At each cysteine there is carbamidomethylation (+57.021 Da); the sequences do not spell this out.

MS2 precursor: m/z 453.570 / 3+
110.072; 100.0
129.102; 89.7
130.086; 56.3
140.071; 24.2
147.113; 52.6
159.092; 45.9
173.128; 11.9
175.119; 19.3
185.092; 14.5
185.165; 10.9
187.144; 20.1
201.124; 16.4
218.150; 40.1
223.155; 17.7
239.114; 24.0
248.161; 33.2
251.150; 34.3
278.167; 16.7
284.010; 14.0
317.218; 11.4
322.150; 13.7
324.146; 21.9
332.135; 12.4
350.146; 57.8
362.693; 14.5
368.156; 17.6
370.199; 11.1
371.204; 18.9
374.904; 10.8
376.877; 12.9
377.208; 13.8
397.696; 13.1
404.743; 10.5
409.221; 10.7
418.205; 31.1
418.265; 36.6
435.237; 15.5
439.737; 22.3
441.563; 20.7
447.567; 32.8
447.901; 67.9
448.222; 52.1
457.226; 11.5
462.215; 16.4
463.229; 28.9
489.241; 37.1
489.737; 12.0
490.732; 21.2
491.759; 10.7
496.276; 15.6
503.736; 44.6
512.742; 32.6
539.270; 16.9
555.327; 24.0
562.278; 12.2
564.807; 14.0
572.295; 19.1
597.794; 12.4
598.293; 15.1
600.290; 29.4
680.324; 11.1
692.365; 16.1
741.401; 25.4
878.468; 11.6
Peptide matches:
1. ETHLHWHTVAK, near certain
Mods: none
Molecular formula: C62H91N19O16
Calculated mass: 1357.6891 Da
Bond coverage: 9 of 10
Fragment ions:
110.07	immonium H
129.10	y1-H2O
130.09	y1-NH3
147.11	y1
159.09	immonium W
201.12	y2-NH3
218.15	y2
223.16	int(HL-CO)
239.11	int(TH)
251.15	int(HL)
278.17	y5++
317.22	y3
324.15	int(HW)
350.15	b3-H2O
362.69	y6-NH3++
368.16	b3
371.20	y6++
376.88	y9+++
377.21	y9+++ iso1
409.22	int(HTVA)
418.27	y4
439.74	y7++
447.57	prec-H2O+++
447.90	prec-NH3+++
462.22	b7-H2O++
463.23	b4-H2O
496.28	y8++
512.74	b8-H2O++
555.33	y5
562.28	b9-H2O++
564.81	y9++
597.79	b10-H2O++
598.29	b10-H2O++ iso1
600.29	b5-H2O
741.40	y6
878.47	y7

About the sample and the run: The sample comes from Homo sapiens. The method of fragmentation was HCD.